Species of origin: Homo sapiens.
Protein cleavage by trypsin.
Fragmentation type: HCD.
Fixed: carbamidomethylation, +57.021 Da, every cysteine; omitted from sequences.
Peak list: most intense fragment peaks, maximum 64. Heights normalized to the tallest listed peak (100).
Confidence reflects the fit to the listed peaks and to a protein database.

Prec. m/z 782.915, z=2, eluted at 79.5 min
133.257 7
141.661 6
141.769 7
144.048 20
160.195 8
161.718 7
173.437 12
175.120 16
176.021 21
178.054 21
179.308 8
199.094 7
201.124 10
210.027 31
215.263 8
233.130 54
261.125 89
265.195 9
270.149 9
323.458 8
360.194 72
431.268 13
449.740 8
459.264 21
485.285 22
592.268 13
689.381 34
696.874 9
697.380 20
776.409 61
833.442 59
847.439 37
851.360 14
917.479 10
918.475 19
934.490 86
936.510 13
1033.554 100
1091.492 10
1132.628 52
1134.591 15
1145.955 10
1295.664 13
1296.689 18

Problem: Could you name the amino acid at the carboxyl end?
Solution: Lysine (K).

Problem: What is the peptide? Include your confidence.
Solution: TAPYVVTGSVDQTVK
Estimated probability: 99%

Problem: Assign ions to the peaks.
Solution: {"270.15": "b3+", "360.19": "internal-PYV", "459.26": "internal-PYVV", "689.38": "y6+", "696.87": "y13++", "776.41": "y7+", "833.44": "y8+", "934.49": "y9+", "1033.55": "y10+", "1132.63": "y11+", "1295.66": "y12+"}